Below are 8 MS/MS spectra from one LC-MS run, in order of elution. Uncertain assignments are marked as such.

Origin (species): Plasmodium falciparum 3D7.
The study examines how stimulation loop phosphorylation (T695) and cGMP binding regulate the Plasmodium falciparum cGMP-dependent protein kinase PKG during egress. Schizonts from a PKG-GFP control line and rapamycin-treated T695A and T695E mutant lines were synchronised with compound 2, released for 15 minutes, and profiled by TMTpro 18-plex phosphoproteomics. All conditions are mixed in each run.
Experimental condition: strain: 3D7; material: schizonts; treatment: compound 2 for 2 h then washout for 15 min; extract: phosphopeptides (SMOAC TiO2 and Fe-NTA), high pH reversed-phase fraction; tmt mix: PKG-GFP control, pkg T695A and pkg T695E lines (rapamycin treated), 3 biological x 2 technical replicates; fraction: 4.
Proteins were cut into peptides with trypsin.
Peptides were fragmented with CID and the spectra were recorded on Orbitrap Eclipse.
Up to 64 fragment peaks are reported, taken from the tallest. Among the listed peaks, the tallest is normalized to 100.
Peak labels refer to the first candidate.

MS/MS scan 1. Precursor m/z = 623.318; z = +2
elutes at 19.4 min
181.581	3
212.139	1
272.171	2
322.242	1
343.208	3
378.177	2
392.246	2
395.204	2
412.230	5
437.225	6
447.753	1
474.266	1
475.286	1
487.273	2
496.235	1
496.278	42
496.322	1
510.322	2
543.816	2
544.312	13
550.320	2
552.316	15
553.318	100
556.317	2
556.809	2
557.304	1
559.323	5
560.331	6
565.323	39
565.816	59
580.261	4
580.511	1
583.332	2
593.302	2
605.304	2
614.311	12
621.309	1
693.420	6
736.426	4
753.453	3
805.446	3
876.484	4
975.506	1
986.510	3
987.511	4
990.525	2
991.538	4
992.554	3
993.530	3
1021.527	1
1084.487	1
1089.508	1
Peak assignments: 272.171 -> y2; 343.208 -> y3; 392.246 -> b1; 736.426 -> b4; 412.230 -> y4-H3PO4; 475.286 -> b2-H2O; 805.446 -> b5-H3PO4; 876.484 -> b6-H3PO4; 487.273 -> b7-H3PO4++; 614.311 -> parent-H2O++
Suggested sequence: [+304.2071]-STSRS[+79.9663]APR
Estimated confidence: 0.90
Runners-up: none
Modified residues: a TMTpro tag on the N-terminus and phosphorylation on S5; Molecular formula: C41[13C]7H86N15[15N]2O19P; Theoretical neutral mass: 1244.6199 Da; Explained intensity: 9%; Bond coverage: 4 of 7

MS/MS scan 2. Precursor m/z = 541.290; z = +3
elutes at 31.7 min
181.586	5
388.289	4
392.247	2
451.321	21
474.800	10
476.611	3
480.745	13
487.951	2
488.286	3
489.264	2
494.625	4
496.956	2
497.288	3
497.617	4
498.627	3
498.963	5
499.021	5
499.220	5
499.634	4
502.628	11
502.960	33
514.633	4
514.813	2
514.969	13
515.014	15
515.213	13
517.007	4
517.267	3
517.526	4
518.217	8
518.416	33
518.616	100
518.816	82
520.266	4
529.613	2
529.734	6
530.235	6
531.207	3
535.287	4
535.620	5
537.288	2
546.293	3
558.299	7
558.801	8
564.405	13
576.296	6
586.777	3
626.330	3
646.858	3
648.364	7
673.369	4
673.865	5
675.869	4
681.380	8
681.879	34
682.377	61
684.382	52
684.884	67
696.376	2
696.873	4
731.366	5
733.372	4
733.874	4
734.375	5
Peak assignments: 451.321 -> y1; 564.405 -> y2; 474.800 -> y5++; 558.299 -> y6++; 392.247 -> b1; 529.734 -> b6++; 489.264 -> b2-H2O; 576.296 -> b3-H3PO4; 480.745 -> b6-H3PO4++; 537.288 -> b7-H3PO4++; 535.287 -> parent-H2O+++; 535.620 -> parent-NH3+++; 530.235 -> b6++ isotope; 558.801 -> y6++ isotope
Suggested sequence: [+304.2071]-SDS[+79.9663]NNRLK[+304.2071]
Estimated confidence: 0.90
Runners-up: none
Modified residues: a TMTpro tag on the N-terminus, phosphorylation on S3 and a TMTpro tag on K8; Molecular formula: C52[13C]14H115N16[15N]4O24P; Theoretical neutral mass: 1620.8482 Da; Explained intensity: 14%; Bond coverage: 5 of 7

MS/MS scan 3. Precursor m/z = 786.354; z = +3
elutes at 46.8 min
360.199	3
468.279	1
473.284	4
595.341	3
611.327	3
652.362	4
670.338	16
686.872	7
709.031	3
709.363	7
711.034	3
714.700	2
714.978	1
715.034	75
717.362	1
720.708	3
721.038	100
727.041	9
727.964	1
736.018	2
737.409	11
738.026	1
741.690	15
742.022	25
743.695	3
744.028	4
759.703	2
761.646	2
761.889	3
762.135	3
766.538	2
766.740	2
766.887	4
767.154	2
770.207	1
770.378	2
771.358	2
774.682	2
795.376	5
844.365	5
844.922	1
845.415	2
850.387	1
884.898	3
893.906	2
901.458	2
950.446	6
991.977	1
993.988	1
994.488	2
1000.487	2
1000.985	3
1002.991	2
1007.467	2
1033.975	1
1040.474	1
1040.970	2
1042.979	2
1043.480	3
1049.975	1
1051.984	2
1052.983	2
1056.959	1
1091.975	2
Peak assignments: 360.199 -> y3; 473.284 -> y4; 844.365 -> y11++; 468.279 -> b1; 670.338 -> b3; 595.341 -> b5++; 652.362 -> b6++; 1091.975 -> b13++; 795.376 -> y11-H3PO4++; 686.872 -> b7-H3PO4++; 766.887 -> b8-H3PO4++; 850.387 -> b9-H3PO4++; 893.906 -> b10-H3PO4++; 950.446 -> b11-H3PO4++; 1007.467 -> b12-H3PO4++; 1042.979 -> b13-H3PO4++; 1043.480 -> b13-H3PO4++ isotope
Suggested sequence: [+304.2071]-YSDSK[+304.2071]NS[+79.9663]C[+57.0215]S[+79.9663]SINAR
Estimated confidence: 0.80
Runners-up: [+304.2071]-YSDSK[+304.2071]NS[+79.9663]C[+57.0215]SS[+79.9663]INAR, probability 0.20
The peaks do not settle the modification site.

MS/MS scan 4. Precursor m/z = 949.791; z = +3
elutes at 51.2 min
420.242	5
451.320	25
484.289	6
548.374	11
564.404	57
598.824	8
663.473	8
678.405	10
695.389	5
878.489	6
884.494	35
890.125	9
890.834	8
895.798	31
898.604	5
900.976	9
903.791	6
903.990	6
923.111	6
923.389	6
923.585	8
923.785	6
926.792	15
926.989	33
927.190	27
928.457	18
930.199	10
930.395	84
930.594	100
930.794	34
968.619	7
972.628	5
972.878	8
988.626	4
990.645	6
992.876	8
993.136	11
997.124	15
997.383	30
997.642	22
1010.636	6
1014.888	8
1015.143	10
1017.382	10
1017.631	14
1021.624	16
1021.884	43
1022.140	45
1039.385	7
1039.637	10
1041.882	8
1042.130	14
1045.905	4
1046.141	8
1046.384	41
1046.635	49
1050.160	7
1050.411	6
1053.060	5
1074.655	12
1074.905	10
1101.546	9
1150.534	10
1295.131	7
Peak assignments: 451.320 -> y1; 695.389 -> y3; 678.405 -> y6++; 420.242 -> b1; 928.457 -> parent-CH4SO+++
Suggested sequence: [+304.2071]-DM[+15.9949]NET[+79.9663]NSNADIK[+304.2071]DDEK[+304.2071]
Estimated confidence: 0.60
Runners-up: [+304.2071]-DM[+15.9949]NETNS[+79.9663]NADIK[+304.2071]DDEK[+304.2071], probability 0.25
The peaks do not settle the modification site.

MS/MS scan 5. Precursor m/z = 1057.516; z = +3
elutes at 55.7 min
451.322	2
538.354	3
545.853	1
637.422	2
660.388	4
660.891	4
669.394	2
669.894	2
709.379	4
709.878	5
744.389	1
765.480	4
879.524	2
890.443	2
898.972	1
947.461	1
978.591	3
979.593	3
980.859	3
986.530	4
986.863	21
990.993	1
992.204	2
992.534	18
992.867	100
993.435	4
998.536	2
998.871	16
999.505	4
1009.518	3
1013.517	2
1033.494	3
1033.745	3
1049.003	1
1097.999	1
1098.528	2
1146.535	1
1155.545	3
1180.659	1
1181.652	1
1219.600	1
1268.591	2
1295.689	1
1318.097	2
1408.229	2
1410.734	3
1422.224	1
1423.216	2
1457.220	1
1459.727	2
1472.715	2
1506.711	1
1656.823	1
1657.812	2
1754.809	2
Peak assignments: 451.322 -> y1; 538.354 -> y2; 637.422 -> y3; 765.480 -> y5; 879.524 -> y6; 978.591 -> y7; 1180.659 -> y9; 709.379 -> b7++; 1318.097 -> y18-H2O++; 545.853 -> b5-H3PO4++; 660.388 -> b7-H3PO4++; 660.891 -> b7-H3PO4++ isotope; 709.878 -> b7++ isotope; 979.593 -> y7 isotope; 1181.652 -> y9 isotope
Suggested sequence: [+304.2071]-GRK[+304.2071]AS[+79.9663]NDS[+79.9663]YENSDVNGAVSK[+304.2071]
Estimated confidence: 0.50
Runners-up: [+304.2071]-GRK[+304.2071]AS[+79.9663]NDSY[+79.9663]ENSDVNGAVSK[+304.2071], probability 0.25; [+304.2071]-GRK[+304.2071]AS[+79.9663]NDSYENS[+79.9663]DVNGAVSK[+304.2071], probability 0.15
The peaks do not settle the modification site.

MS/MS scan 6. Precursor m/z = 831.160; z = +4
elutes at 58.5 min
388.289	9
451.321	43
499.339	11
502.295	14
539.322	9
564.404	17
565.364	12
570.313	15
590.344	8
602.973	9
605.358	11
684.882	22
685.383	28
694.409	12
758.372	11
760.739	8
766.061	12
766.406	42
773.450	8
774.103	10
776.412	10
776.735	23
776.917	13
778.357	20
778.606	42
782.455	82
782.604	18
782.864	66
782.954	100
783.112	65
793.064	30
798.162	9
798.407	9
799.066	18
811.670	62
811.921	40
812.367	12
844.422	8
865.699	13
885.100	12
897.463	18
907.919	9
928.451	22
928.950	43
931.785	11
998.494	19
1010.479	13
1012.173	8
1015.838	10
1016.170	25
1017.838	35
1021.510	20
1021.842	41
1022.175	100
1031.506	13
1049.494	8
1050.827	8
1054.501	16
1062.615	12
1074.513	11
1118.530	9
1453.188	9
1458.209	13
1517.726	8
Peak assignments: 451.321 -> y1; 565.364 -> y2; 694.409 -> y3; 539.322 -> y6++; 684.882 -> y8++; 605.358 -> b3; 897.463 -> b5; 776.412 -> y10-H3PO4++; 928.451 -> b13-H3PO4++; 685.383 -> y8++ isotope; 776.917 -> y10-H3PO4++ isotope; 928.950 -> b13-H3PO4++ isotope
Suggested sequence: [+304.2071]-SNVYEYNNVERNS[+79.9663]YQINRENK[+304.2071]
Estimated confidence: 0.80
Runners-up: [+304.2071]-SNVYEY[+79.9663]NNVERNSYQINRENK[+304.2071], probability 0.05
The peaks do not settle the modification site.

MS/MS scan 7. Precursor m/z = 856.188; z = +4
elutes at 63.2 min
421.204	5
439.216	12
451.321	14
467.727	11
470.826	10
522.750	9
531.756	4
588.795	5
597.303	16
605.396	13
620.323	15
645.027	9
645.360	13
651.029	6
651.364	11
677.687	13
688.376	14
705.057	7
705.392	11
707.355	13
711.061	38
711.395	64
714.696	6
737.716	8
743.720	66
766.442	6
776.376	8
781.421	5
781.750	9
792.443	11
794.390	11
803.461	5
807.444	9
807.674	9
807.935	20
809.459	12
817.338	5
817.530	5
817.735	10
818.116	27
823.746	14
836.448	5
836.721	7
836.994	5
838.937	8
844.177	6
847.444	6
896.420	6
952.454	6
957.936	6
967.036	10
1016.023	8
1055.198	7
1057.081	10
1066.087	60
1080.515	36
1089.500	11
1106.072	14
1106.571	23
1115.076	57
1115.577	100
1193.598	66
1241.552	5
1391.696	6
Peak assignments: 451.321 -> y1; 470.826 -> y3++; 1016.023 -> y13++; 677.687 -> y13+++; 1115.076 -> y15++; 743.720 -> y15+++; 781.421 -> y16+++; 620.323 -> b3; 707.355 -> b4; 794.390 -> b5; 952.454 -> b7; 1080.515 -> b8; 1193.598 -> b9; 1391.696 -> b11; 1241.552 -> b21++; 803.461 -> y10-H3PO4++; 967.036 -> y13-H3PO4++; 1066.087 -> y15-H3PO4++; 1106.072 -> y15-H2O++; 1106.571 -> y15-NH3++; 776.376 -> b5-H2O; 781.750 -> y16+++ isotope; 1115.577 -> y15++ isotope
Suggested sequence: [+304.2071]-DAESSTGQIPTPTESS[+79.9663]HGISDGK[+304.2071]K[+304.2071]
Estimated confidence: 0.35
Runners-up: [+304.2071]-DAESSTGQIPTPTES[+79.9663]SHGISDGK[+304.2071]K[+304.2071], probability 0.30; [+304.2071]-DAESSTGQIPTPTESSHGIS[+79.9663]DGK[+304.2071]K[+304.2071], probability 0.20; none of these, probability 0.15
The peaks do not settle the modification site.

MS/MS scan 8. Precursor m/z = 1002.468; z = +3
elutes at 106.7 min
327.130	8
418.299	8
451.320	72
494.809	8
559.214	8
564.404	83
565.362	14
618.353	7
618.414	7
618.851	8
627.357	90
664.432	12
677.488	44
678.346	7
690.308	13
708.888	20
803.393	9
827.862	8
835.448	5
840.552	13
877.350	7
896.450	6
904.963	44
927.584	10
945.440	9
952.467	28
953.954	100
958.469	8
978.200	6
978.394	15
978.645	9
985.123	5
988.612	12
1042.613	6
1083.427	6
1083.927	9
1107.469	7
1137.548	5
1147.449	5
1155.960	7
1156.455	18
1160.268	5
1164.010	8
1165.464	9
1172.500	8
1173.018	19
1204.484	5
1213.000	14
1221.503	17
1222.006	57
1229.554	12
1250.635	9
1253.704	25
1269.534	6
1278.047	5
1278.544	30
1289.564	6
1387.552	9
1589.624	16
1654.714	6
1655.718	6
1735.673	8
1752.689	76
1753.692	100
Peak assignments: 451.320 -> y1; 564.404 -> y2; 677.488 -> y3; 840.552 -> y4; 927.584 -> y5; 1042.613 -> y6; 1253.704 -> y8; 627.357 -> y8++; 708.888 -> y9++; 418.299 -> b1; 835.448 -> b5; 1589.624 -> b11; 1752.689 -> b12; 618.353 -> y8-H2O++; 1654.714 -> b12-H3PO4; 1735.673 -> b12-NH3; 327.130 -> internal-PND; 690.308 -> internal-PNDSYI; 618.851 -> y8-H2O++ isotope; 1655.718 -> b12-H3PO4 isotope; 1753.692 -> b12 isotope
Suggested sequence: [+304.2071]-LSNDTDNNS[+79.9663]EDYPNDSYILK[+304.2071]
Estimated confidence: 0.85
Runners-up: [+304.2071]-LSNDT[+79.9663]DNNSEDYPNDSYILK[+304.2071], probability 0.10
The peaks do not settle the modification site.
Modified residues: a TMTpro tag on the N-terminus, phosphorylation on S9 and a TMTpro tag on K20; Molecular formula: C113[13C]14H196N27[15N]4O50P; Theoretical neutral mass: 3004.3836 Da; Explained intensity: 51%; Bond coverage: 10 of 19